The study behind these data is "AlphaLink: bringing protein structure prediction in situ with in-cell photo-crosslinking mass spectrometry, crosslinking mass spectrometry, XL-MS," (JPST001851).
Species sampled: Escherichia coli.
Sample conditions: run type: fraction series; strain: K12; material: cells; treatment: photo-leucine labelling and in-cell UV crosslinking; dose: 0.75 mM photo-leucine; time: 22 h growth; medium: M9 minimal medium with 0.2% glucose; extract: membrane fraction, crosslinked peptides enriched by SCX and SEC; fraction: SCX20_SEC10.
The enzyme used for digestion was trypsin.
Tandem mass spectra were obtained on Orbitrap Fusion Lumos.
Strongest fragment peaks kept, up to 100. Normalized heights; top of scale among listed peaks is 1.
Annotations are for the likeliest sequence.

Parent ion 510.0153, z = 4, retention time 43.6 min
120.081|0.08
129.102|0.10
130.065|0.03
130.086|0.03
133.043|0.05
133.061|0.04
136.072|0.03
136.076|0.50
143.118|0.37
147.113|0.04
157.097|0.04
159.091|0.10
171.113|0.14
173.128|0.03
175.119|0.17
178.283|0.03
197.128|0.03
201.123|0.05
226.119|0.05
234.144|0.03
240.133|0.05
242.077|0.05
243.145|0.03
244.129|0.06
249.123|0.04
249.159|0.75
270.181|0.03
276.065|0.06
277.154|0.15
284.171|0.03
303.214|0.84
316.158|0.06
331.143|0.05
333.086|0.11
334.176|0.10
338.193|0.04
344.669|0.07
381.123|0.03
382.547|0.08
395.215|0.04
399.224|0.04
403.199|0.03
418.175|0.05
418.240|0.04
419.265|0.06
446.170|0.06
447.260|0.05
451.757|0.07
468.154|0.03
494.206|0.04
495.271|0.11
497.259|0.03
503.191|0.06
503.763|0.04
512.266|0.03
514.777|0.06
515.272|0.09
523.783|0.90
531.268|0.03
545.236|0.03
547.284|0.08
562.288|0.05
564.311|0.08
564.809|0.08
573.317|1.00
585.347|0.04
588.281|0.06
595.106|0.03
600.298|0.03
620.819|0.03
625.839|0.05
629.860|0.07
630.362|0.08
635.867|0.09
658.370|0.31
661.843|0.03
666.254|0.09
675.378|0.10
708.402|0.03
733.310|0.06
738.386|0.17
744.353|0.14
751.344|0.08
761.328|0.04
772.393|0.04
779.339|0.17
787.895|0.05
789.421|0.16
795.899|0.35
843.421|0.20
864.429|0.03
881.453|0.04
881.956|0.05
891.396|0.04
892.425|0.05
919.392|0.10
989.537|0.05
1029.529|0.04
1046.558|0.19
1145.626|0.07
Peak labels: y1 +R 175.119 | y2 +K 303.214 | y3 +D 418.240 | y4 +E 547.284 | y5 +K 675.378 | y5^2 338.193 | y6 +N 789.421 | y6^2 395.215 | y7^2 +L 451.757 | y8 +S 989.537 | y8^2 495.271 | y9 +G 1046.558 | y9^2 523.783 | y10 +V 1145.626 | y10^2 573.317 | y10^3 382.547 | y11^2 +I 629.860 | y12^2 +G 658.370 | y13^2 +C(+57.02) 738.386 | y14^2 +D 795.899 | b2 +YI 277.154 | b3 +G 334.176 | b4 +I 447.260 | b5 +D 562.288 | b7 +C(+57.02)G 779.339 | b8 +I 892.425 | y6-NH3 772.393 | y9-NH3 1029.529 | y9-H2O^2 514.777 | y9-NH3^2 515.272 | y10-H2O^2 564.311 | y10-NH3^2 564.809 | b7-H2O 761.328 | a2 249.159 | a4 419.265 | a7 751.344 | a8 864.429 | int(VG-CO) 129.102 | int(IG-CO) 143.118 | int(VG) 157.097 | int(IG) 171.113 | int(SL-CO) 173.128 | int(SL) 201.123 | int(NK) 243.145 | int(DK) 244.129 | int(GIV) 270.181 | int(DC(+57.02)) 276.065 | int(C(+57.02)GI) 331.143 | int(DC(+57.02)G) 333.086 | int(IGID) 399.224 | int(GIDC(+57.02)) 446.170 | immonium C(cam) 133.043 | immonium Y 136.076 | y11^2+i 630.362
Potential peptides:
* YIGIDC(+57.02)GIVGSLNKEDKR | 0.99
Modifications: carbamidomethylation on C6
Formula: C87H145N25O29S
Bond coverage: 16 of 17
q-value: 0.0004
Protein: Probable protein kinase UbiB (ubiB, P0A6A1)
Location: 306-323
Order taken from the database: Y1-I2